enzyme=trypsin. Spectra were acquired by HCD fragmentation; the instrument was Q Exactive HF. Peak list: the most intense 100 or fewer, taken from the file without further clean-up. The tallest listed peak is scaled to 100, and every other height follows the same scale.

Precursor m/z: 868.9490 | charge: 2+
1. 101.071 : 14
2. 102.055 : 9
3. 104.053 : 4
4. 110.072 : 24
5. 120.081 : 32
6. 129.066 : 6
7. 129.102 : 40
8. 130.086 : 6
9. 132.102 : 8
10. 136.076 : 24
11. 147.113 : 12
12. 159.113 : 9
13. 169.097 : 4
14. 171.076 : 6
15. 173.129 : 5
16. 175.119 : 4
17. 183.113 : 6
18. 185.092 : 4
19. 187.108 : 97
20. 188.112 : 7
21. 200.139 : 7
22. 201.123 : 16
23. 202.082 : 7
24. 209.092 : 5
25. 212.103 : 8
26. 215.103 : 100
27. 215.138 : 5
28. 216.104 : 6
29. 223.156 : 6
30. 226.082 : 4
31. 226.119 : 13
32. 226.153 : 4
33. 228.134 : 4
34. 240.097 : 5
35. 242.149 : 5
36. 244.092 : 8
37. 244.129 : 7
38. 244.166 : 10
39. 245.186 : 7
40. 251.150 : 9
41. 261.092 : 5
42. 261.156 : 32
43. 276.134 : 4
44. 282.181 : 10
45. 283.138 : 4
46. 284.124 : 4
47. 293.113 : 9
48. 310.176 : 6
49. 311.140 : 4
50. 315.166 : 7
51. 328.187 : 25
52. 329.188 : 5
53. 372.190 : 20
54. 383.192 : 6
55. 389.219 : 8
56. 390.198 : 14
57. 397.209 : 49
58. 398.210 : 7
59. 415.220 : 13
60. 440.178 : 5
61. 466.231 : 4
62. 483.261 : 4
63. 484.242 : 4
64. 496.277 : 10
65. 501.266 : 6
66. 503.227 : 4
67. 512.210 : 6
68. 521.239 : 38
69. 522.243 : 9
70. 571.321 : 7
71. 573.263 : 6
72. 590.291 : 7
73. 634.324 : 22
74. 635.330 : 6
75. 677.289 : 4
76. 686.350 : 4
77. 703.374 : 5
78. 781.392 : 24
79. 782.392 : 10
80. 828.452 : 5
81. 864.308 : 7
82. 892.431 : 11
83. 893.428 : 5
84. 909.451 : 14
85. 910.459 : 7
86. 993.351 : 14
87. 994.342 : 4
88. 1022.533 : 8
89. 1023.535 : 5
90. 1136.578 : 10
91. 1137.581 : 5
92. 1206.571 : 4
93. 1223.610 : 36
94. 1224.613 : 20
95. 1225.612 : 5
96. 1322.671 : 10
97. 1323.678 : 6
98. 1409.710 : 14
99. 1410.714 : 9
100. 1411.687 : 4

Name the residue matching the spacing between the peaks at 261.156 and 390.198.
Measured gap 129.042 versus residue mass 129.043: a match to glutamate (E).

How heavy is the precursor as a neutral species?
First m/z − 1.00728, then × 2: 1735.883 Da.

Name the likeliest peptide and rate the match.
DVLSVSNLQFLMENK (99%)

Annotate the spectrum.
immonium Q 101.071, immonium E 102.055, immonium M 104.053, immonium F 120.081, y1-H2O 129.102, y1-NH3 130.086, y1 147.113, internal-LS-CO 173.129, internal-LS-H2O 183.113, a2 187.108, a2 isotope 188.112, internal-NL-CO 200.139, internal-LS 201.123, internal-SN 202.082, b2 215.103, b2 isotope 216.104, internal-EN-H2O 226.082, internal-NL 228.134, internal-LQ 242.149, internal-EN 244.092, y2-NH3 244.129, internal-ME 261.092, y2 261.156, internal-QF 276.134, b3-H2O 310.176, internal-SNL 315.166, b3 328.187, b3 isotope 329.188, y3-H2O 372.190, internal-LQF 389.219, y3 390.198, b4-H2O 397.209, b4-H2O isotope 398.210, b4 415.220, b5-H2O 496.277, y4-H2O 503.227, y4 521.239, y4 isotope 522.243, y5 634.324, y5 isotope 635.330, y6 781.392, y6 isotope 782.392, b8 828.452, y7-NH3 892.431, y7-NH3 isotope 893.428, y7 909.451, y7 isotope 910.459, y8 1022.533, y8 isotope 1023.535, y9 1136.578, y9 isotope 1137.581, y10 1223.610, y10 isotope 1224.613, y10 2nd isotope 1225.612, y11 1322.671, y11 isotope 1323.678, y12 1409.710, y12 isotope 1410.714

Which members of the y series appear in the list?
y1, y2, y3, y4, y5, y6, y7, y8, y9, y10, y11 and y12.

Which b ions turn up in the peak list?
b2, b3, b4 and b8.

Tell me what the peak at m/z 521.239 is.
The ion y4 gives the peak at m/z 521.239; it corresponds to the last 4 residues (MENK), charge 1+.

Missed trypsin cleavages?
It has none.